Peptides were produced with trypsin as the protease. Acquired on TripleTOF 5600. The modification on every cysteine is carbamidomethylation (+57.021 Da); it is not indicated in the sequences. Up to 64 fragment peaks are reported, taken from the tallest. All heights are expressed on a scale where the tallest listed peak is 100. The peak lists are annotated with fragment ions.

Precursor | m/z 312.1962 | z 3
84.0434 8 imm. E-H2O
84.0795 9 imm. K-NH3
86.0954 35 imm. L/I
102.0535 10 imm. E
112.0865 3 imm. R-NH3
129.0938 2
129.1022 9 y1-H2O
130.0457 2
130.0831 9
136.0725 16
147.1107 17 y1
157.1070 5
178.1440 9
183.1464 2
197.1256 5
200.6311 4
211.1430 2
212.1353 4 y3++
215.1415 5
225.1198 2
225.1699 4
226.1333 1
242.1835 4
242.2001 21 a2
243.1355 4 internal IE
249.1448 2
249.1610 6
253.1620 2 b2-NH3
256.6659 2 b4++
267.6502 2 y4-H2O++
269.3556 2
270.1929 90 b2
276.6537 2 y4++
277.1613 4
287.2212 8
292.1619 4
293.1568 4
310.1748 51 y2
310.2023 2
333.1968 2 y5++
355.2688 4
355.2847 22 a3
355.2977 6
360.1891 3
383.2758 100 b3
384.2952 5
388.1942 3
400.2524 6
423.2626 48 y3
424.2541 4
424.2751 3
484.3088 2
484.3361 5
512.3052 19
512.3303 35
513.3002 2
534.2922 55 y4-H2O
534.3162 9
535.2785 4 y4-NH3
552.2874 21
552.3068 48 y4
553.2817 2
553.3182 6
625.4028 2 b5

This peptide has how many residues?
A total of 7 residues.

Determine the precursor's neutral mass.
The calculation (m/z − 1.00728) × 3 returns 933.567 Da.

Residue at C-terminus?
Residue: lysine (K).

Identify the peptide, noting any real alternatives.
{"RLIELYK": 0.99}

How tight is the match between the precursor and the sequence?
Computed m/z 312.1955, giving +2.2 ppm error.

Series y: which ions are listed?
y1, y2, y3, y4 and y5.

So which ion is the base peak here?
m/z 383.2758, ion b3, the first 3 residues (RLI), charge 1+.